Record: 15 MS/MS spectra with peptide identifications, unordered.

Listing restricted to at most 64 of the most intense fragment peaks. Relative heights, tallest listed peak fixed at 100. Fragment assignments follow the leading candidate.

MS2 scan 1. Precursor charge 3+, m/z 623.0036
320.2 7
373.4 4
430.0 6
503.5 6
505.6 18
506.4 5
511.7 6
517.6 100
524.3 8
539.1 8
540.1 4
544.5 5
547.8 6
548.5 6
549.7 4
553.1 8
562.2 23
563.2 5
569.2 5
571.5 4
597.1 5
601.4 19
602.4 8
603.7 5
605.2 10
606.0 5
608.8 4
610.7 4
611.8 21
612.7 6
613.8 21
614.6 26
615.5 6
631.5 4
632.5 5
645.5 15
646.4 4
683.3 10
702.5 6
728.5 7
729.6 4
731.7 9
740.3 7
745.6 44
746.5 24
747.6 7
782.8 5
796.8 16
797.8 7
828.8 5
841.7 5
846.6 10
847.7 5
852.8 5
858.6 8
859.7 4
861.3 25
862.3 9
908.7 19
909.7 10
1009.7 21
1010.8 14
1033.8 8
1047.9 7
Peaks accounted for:
m/z 745.6: y6+
m/z 614.6: b5-H2O+ or y5-NH3+
m/z 861.3: b14++ or y14-H2O++
m/z 746.5: y6+ 13C
m/z 562.2: b9++
m/z 1009.7: b8+
m/z 505.6: b8++
m/z 796.8: b13++
m/z 1010.8: b8+ 13C
m/z 846.6: b7+
m/z 683.3: b11++
m/z 731.7: b6+
m/z 858.6: y7+
m/z 740.3: b12++
m/z 430.0: y7++
m/z 503.5: y4+
m/z 847.7: b7+ 13C
m/z 632.5: b5+
m/z 631.5: y5+
m/z 859.7: y7+ 13C
Peptide: KLVQYVDYINQNIEK
Conf.: 99%
Calculated monoisotopic mass: 1865.9887 Da
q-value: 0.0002
Species: Selaginella moellendorffii

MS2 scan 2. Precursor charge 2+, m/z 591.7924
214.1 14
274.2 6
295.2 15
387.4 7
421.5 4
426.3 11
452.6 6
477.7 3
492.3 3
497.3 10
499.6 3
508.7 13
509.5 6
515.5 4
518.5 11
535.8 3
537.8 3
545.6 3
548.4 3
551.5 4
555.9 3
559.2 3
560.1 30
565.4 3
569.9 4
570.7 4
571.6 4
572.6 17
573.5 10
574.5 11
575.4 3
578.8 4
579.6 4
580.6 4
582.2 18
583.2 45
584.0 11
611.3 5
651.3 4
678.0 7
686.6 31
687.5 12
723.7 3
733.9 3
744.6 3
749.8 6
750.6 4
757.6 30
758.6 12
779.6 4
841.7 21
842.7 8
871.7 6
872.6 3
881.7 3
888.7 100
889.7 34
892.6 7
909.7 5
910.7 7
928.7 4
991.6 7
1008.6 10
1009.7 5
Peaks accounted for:
m/z 888.7: y8+
m/z 583.2: prec-H2O++
m/z 889.7: y8+ 13C
m/z 686.6: y6+
m/z 757.6: y7+
m/z 572.6: y5+
m/z 295.2: b2+
m/z 687.5: y6+ 13C
m/z 758.6: y7+ 13C
m/z 426.3: b3+
m/z 518.5: y9++
m/z 497.3: b4+
m/z 1008.6: b9+
m/z 991.6: b9-NH3+
m/z 387.4: y3+
m/z 892.6: b8-NH3+
m/z 274.2: y2+
m/z 871.7: y8-NH3+
m/z 1009.7: b9+ 13C
m/z 909.7: b8+
m/z 611.3: b5+
m/z 515.5: y4+
m/z 651.3: b6-NH3+
m/z 872.6: y8-NH3+ 13C
Peptide: FM[+15.9949]MANGQLVR
Conf.: 98%
Calculated monoisotopic mass: 1181.5685 Da
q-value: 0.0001

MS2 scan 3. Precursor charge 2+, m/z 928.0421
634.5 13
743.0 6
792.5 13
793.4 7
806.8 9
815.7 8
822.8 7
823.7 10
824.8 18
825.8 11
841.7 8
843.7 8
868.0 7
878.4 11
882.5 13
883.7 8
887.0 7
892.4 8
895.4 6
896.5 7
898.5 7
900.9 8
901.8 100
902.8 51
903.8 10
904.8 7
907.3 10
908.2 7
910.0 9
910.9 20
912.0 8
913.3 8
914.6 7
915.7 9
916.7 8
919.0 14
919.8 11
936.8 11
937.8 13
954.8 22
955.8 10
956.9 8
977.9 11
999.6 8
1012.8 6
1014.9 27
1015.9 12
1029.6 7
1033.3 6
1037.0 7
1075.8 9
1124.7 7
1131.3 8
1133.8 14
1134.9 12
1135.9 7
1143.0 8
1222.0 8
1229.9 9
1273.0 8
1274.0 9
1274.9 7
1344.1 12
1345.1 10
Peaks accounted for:
m/z 901.8: y8+
m/z 902.8: y8+ 13C
m/z 1014.9: y9+
m/z 954.8: b9+
m/z 824.8: b8-NH3+
m/z 634.5: y5+
m/z 937.8: b9-NH3+
m/z 1344.1: y12+
m/z 1015.9: y9+ 13C
m/z 825.8: b8-NH3+ 13C
m/z 936.8: b9-H2O+
m/z 955.8: b9+ 13C
m/z 823.7: b8-H2O+
m/z 1345.1: y12+ 13C
m/z 1229.9: y11+
m/z 841.7: b8+
m/z 1143.0: y10+
m/z 1222.0: b12+
m/z 883.7: y8-H2O+
Peptide: IIATLNSQLPGIQFIAR
Conf.: 90%
Calculated monoisotopic mass: 1854.0727 Da
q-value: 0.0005

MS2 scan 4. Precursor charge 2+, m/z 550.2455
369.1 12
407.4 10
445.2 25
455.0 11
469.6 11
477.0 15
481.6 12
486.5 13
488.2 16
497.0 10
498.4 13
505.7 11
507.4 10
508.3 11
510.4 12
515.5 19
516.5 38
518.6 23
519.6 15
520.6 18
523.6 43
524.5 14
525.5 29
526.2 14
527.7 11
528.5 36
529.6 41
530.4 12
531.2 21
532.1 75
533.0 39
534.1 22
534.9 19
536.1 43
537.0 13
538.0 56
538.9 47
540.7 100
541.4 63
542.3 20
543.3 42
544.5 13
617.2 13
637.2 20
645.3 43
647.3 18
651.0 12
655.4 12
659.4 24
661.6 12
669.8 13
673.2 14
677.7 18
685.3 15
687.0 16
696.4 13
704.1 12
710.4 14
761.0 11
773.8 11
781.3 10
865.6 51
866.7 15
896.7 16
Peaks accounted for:
m/z 865.6: y9+
m/z 645.3: y7+
m/z 516.5: y6+
m/z 445.2: y5+
m/z 866.7: y9+ 13C
m/z 655.4: b6+
Peptide: SM[+15.9949]GYEAGAAAR
Conf.: 90%
Calculated monoisotopic mass: 1098.4764 Da
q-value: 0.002

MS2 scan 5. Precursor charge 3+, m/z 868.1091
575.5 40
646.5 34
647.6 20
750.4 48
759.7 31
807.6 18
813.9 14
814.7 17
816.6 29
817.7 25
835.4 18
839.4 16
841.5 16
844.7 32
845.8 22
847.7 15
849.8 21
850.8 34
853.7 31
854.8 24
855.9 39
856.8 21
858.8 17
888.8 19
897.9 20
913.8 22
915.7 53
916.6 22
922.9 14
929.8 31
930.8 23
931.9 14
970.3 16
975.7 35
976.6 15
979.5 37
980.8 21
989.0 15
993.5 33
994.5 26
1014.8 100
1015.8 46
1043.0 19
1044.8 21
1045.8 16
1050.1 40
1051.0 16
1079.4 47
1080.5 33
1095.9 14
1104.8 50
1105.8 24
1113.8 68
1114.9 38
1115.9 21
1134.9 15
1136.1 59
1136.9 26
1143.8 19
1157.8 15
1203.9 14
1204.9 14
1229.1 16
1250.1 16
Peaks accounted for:
m/z 1014.8: b21++
m/z 1113.8: b12+
m/z 1136.1: b23++
m/z 915.7: b10+
m/z 1104.8: y10+
m/z 750.4: b16++
m/z 1079.4: b22++
m/z 575.5: y5+
m/z 1114.9: b12+ 13C
m/z 979.5: b20++
m/z 975.7: y9+
m/z 646.5: y6+
m/z 844.7: y16++
m/z 759.7: y7+
m/z 929.8: y18++
m/z 816.6: b9+
m/z 1105.8: y10+ 13C
m/z 916.6: b10+ 13C
m/z 913.8: b19-H2O++
m/z 888.8: y8+
m/z 814.7: b17++
m/z 970.3: b20-H2O++
m/z 976.6: y9+ 13C
m/z 922.9: b19++
m/z 1203.9: y11+
Peptide: TAADLGSEAVVVSAQVESELAELDAK
Conf.: 99%
Calculated monoisotopic mass: 2601.3021 Da
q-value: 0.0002

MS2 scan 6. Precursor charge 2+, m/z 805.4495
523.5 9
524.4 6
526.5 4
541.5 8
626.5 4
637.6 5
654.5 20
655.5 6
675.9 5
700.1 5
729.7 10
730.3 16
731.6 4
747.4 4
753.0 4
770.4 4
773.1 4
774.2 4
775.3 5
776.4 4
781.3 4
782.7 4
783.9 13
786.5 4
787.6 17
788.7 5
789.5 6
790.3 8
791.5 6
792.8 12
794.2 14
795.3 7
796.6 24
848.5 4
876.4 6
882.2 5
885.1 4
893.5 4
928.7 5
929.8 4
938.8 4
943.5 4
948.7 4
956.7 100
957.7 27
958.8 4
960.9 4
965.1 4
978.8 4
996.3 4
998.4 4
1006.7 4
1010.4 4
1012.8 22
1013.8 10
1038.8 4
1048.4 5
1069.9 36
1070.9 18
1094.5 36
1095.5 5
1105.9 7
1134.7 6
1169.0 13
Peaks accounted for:
m/z 956.7: y8+
m/z 1069.9: y9+
m/z 957.7: y8+ 13C
m/z 796.6: prec-H2O++
m/z 654.5: b6+
m/z 1070.9: y9+ 13C
m/z 1169.0: y10+
m/z 523.5: b5-H2O+
m/z 541.5: b5+
m/z 655.5: b6+ 13C
m/z 637.6: b6-NH3+
m/z 938.8: y8-H2O+
m/z 731.6: y6+
m/z 626.5: a6+
Peptide: EALQVLPQDTVQLR
Conf.: 90%
Calculated monoisotopic mass: 1608.8835 Da
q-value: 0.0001

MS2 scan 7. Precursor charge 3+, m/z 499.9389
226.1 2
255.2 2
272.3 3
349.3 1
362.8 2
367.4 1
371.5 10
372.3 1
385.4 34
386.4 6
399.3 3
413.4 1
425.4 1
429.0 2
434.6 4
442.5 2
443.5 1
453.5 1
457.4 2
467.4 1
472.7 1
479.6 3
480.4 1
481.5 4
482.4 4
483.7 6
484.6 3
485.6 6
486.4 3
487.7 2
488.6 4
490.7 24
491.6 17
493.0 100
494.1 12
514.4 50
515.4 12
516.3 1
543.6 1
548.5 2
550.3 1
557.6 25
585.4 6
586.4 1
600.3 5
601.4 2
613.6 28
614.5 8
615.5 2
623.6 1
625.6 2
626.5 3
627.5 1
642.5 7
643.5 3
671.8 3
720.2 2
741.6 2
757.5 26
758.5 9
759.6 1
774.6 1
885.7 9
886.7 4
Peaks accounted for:
m/z 493.0: y9++
m/z 514.4: b4+
m/z 385.4: y3+
m/z 613.6: y5+
m/z 757.5: b7+
m/z 557.6: b10++
m/z 515.4: b4+ 13C
m/z 371.5: y6++ or a3+
m/z 758.5: b7+ 13C
m/z 885.7: b8+
m/z 614.5: y5+ 13C
m/z 642.5: b6+
m/z 386.4: y3+ 13C
m/z 585.4: b5+
m/z 886.7: b8+ 13C
m/z 482.4: y4-H2O+
m/z 272.3: y2+
m/z 643.5: b6+ 13C
m/z 399.3: b3+
m/z 457.4: y8++
m/z 586.4: b5+ 13C
Peptide: RLEDAGDKIDLPR
Conf.: 99%
Calculated monoisotopic mass: 1496.7947 Da
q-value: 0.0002
Species: Selaginella moellendorffii

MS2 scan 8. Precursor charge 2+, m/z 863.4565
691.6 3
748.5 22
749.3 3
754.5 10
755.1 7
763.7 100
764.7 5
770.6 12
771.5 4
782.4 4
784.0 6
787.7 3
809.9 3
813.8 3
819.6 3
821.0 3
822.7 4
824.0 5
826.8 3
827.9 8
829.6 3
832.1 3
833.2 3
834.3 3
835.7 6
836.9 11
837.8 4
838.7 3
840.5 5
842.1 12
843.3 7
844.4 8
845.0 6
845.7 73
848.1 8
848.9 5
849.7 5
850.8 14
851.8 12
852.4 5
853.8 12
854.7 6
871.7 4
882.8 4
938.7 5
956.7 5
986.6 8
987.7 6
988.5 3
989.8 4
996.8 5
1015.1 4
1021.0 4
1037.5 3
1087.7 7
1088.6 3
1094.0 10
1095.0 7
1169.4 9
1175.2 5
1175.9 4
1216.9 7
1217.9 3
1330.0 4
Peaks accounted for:
m/z 763.7: y14++
m/z 770.6: y7+
m/z 754.5: y14-H2O++
m/z 986.6: y9+
m/z 1087.7: y10+
m/z 987.7: y9+ 13C
m/z 956.7: b9+
m/z 871.7: y8+
m/z 771.5: y7+ 13C
m/z 1088.6: y10+ 13C
Peptide: TVPVLETDTPQDLAAR
Conf.: 90%
Calculated monoisotopic mass: 1724.8945 Da
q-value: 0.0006

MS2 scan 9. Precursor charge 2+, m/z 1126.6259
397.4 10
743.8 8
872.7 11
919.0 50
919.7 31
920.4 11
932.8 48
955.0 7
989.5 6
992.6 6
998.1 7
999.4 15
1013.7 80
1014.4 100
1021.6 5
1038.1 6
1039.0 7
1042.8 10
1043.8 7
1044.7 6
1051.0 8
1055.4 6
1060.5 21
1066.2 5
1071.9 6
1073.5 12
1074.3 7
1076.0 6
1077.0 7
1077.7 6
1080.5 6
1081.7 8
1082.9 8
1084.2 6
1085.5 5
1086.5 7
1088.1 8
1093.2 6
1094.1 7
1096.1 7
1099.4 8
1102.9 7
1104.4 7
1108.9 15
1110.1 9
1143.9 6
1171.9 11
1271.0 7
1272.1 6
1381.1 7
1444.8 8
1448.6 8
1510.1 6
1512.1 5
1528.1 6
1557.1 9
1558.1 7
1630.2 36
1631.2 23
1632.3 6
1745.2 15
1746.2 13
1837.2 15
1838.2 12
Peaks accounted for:
m/z 1013.7: y19++
m/z 1630.2: y15+
m/z 1631.2: y15+ 13C
m/z 1745.2: y16+
m/z 1746.2: y16+ 13C
m/z 872.7: y8+
m/z 1171.9: y11+
m/z 1042.8: y10+
m/z 743.8: y7+
m/z 1081.7: b10+
m/z 1043.8: y10+ 13C
m/z 1271.0: y12+
m/z 1381.1: b13+
m/z 1272.1: y12+ 13C
m/z 1510.1: b14+
Peptide: ILPAIDPDFVEAVEPLLVSSK
Conf.: 90%
Calculated monoisotopic mass: 2251.2352 Da
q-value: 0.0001

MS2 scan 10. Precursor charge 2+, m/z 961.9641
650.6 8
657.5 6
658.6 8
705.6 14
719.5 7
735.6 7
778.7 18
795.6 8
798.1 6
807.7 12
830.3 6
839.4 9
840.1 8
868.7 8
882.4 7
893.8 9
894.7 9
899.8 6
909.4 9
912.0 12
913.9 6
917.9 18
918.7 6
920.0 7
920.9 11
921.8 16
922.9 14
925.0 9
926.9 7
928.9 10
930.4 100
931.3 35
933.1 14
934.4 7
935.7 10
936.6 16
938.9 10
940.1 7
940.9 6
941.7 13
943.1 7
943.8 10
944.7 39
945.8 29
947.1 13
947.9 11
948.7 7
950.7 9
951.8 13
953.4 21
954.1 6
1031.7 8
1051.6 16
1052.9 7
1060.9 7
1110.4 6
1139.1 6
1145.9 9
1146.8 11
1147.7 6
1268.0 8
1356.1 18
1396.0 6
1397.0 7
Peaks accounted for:
m/z 650.6: y6+
m/z 795.6: y15++
m/z 657.5: b6+
Peptide: FVSGHELM[+15.9949]LDGASTVTDK
Conf.: 90%
Calculated monoisotopic mass: 1921.9091 Da
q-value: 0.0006

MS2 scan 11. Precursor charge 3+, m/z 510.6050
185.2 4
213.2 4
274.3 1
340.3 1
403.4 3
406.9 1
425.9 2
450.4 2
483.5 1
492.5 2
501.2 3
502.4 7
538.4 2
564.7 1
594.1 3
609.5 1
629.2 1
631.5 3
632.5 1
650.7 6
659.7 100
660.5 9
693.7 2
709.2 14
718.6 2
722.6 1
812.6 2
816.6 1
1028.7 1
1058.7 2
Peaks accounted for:
m/z 659.7: y11++
m/z 709.2: y12++
m/z 502.4: y4+
m/z 213.2: b2+
m/z 185.2: a2+
m/z 631.5: y5+
m/z 403.4: y3+
m/z 594.1: y10++
m/z 718.6: y6+
m/z 812.6: b7+
m/z 632.5: y5+ 13C
Peptide: IVMKPNESEVEVR
Conf.: 99%
Calculated monoisotopic mass: 1528.7919 Da
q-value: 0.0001

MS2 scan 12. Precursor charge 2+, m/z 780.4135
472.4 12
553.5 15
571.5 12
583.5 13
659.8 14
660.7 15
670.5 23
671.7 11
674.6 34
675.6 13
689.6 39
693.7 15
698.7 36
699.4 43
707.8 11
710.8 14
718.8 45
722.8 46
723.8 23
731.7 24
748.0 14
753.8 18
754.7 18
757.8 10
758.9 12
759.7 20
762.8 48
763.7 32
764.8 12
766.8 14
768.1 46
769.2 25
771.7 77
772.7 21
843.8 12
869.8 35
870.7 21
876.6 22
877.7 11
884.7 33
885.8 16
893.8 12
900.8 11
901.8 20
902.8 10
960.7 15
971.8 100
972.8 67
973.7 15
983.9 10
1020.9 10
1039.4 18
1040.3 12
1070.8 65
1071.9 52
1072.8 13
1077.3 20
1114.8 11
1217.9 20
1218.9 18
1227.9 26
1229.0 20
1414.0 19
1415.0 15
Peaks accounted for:
m/z 971.8: y8+
m/z 972.8: y8+ 13C
m/z 1070.8: y9+
m/z 1071.9: y9+ 13C
m/z 884.7: y7+
m/z 1227.9: b12+
m/z 670.5: y5+
m/z 1229.0: b12+ 13C
m/z 1217.9: y10+
m/z 1414.0: b13+
m/z 1218.9: y10+ 13C
m/z 885.8: y7+ 13C
m/z 1415.0: b13+ 13C
m/z 583.5: y4+
m/z 472.4: b5-H2O+
m/z 571.5: b6-H2O+
m/z 671.7: y5+ 13C
m/z 1114.8: b11+
m/z 707.8: b13++
Peptide: GPSTFVSLTSHLWK
Conf.: 99%
Calculated monoisotopic mass: 1558.8144 Da
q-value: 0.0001
Species: Selaginella moellendorffii

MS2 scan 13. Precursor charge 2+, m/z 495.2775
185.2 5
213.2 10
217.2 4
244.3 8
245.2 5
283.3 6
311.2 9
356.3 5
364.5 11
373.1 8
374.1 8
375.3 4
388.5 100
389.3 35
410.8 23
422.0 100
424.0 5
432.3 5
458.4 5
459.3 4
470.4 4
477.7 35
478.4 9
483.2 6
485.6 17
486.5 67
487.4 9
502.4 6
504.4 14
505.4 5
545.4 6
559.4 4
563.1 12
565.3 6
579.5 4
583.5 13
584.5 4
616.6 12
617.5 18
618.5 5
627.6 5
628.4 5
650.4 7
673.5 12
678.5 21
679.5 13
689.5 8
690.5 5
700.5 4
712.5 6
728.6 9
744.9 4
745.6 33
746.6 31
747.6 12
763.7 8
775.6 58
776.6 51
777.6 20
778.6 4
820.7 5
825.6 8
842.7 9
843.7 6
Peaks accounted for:
m/z 422.0: y7++
m/z 486.5: prec-H2O++
m/z 745.6: y6+
m/z 617.5: y5+
m/z 504.4: y4+
m/z 583.5: b5+
m/z 842.7: y7+
m/z 728.6: y6-NH3+ or b6-H2O+
m/z 244.3: y2+
m/z 618.5: y5+ 13C
m/z 356.3: b3-NH3+
m/z 458.4: a4+
m/z 505.4: y4+ 13C
m/z 584.5: b5+ 13C
m/z 217.2: a2+
Peptide: FPQLPYPK
Conf.: 99%
Calculated monoisotopic mass: 988.5382 Da
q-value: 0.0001

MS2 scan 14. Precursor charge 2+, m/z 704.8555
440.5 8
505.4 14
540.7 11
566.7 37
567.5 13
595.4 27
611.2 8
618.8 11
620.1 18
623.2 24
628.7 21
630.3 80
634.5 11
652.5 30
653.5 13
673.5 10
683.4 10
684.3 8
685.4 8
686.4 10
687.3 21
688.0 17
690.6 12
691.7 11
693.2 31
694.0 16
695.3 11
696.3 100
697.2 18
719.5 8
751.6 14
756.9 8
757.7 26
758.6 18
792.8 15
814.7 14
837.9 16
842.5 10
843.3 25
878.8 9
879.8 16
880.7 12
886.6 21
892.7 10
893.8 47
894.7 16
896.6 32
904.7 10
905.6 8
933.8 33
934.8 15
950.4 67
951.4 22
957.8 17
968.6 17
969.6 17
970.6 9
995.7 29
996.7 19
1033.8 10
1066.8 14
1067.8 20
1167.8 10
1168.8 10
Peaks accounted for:
m/z 696.3: prec-H2O++
m/z 652.5: y5+
m/z 995.7: y8+
m/z 757.7: b8+
m/z 886.6: b9-H2O+
m/z 996.7: y8+ 13C
m/z 620.1: y11++
m/z 1066.8: y9+
m/z 505.4: y4+
m/z 751.6: y6+
m/z 653.5: y5+ 13C
m/z 1167.8: y10+
m/z 904.7: b9+
m/z 1033.8: b10+
m/z 611.2: y11-H2O++
Peptide: GLATADEVFEQTK
Conf.: 90%
Calculated monoisotopic mass: 1407.6882 Da
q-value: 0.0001

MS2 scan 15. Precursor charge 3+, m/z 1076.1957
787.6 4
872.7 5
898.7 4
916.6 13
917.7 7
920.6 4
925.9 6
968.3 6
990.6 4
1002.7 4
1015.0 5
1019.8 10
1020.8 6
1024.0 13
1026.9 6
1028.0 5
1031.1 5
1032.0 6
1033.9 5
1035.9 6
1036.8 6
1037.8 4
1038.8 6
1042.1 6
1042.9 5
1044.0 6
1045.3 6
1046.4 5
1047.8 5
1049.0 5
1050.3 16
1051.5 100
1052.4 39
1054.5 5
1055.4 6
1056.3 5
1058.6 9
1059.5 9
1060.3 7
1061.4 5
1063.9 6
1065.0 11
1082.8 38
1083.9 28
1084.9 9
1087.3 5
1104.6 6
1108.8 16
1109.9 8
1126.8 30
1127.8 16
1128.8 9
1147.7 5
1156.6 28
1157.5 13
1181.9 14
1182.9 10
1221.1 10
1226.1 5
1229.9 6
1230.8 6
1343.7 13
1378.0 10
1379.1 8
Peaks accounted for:
m/z 1051.5: y19++
m/z 1082.8: y9+
m/z 1126.8: b9+
m/z 1156.6: y21++
m/z 1083.9: y9+ 13C
m/z 1108.8: b9-H2O+
m/z 1127.8: b9+ 13C
m/z 1181.9: y10+
m/z 1024.0: b18++
m/z 916.6: b7+
m/z 1221.1: y22++
m/z 1378.0: y12+
m/z 1182.9: y10+ 13C
m/z 1379.1: y12+ 13C
m/z 1109.9: b9-H2O+ 13C
m/z 917.7: b7+ 13C
m/z 787.6: b6+
m/z 1002.7: y18++
Peptide: EEWKDVEPIPQDDGPNPVVPIAYTSQFR
Conf.: 90%
Calculated monoisotopic mass: 3225.5619 Da
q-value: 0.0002

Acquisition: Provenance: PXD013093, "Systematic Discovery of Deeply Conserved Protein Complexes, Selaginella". Derived from Selaginella moellendorffii. The sample was digested using trypsin. Which instrument? Orbitrap Fusion Lumos. Expect fragment mass errors of up to 0.5 m/z.